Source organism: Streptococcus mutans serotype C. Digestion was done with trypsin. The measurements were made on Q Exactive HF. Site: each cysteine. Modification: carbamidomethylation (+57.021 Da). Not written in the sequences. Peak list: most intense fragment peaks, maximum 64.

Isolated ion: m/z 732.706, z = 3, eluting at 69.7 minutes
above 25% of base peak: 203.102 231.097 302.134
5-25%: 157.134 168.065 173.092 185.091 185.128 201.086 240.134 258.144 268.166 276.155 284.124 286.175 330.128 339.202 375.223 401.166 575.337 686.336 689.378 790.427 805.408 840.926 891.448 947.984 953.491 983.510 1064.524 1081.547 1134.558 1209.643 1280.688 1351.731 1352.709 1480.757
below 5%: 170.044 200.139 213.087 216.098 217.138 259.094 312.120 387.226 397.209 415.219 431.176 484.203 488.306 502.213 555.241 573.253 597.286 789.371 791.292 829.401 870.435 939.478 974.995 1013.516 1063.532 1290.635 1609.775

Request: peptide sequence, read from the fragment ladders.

Converting the precursor at m/z 732.706 (3+) to neutral mass gives 2195.096 Da.

y series, read from the C-terminus, beginning at water plus a proton (19.018):
y2 276.155: +257.137 = a mass that would fit E + K, or R + T
y3 375.223: +99.068 = V
y4 488.306: +113.083 = L/I
y5 575.337: +87.031 = S
y6 689.378: +114.041 = N
y7 790.427: +101.049 = T
y8 953.491: +163.064 = Y
y9 1081.547: +128.056 = Q
y10 1209.643: +128.096 = K
y11 1280.688: +71.045 = A
y12 1351.731: +71.043 = A
y13 1480.757: +129.026 = E
What remains between the final y ion and the whole peptide (MH+)? 715.35 = a gap, left open

From a start of one proton (1.007), the b ions read from the N-terminal end:
b2 231.097: +230.090 = a mass that would fit E + T, or M + V
b3 302.134: +71.037 = A
b4 415.219: +113.085 = L/I

b 415.219 plus y 1480.757 differs from the neutral mass plus two protons by 301.13 = a gap, left open

Putting the steps together: (230.090 Da)AL(301.13 Da)EAAKQYTNSLV(257.137 Da). This is not a full sequence. Read L as L or I.

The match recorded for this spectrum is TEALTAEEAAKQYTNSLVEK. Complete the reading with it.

Gap 230.090 -> TE (230.090)
Gap 301.13 -> TAE (301.127)
Gap 257.137 -> EK (257.138)
Its calculated mass is 2195.096 Da, and the precursor gives 2195.096.

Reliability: 99%
Assigned peaks: {"y2": 276.155, "y3": 375.223, "y4": 488.306, "y5": 575.337, "y6": 689.378, "y7": 790.427, "y8": 953.491, "y9": 1081.547, "y10": 1209.643, "y11": 1280.688, "y12": 1351.731, "y13": 1480.757, "y14++": 805.408, "y15++": 840.926, "y16++": 891.448, "y17++": 947.984, "y18++": 983.510, "b2": 231.097, "b3": 302.134, "b4": 415.219, "y2-H2O": 258.144, "y9-H2O": 1063.532, "y9-NH3": 1064.524, "y17-NH3++": 939.478, "y18-NH3++": 974.995, "b2-H2O": 213.087, "b3-H2O": 284.124, "b4-H2O": 397.209, "a2": 203.102, "int AL-CO": 157.134, "int TA": 173.092, "int AL": 185.128, "int AK": 200.139, "int EA": 201.086, "int TN": 216.098, "int EE": 259.094, "int ALT-H2O": 268.166, "int ALT": 286.175, "int AEE-H2O": 312.120, "int AEE": 330.128, "int AEEA": 401.166, "int TAEE": 431.176}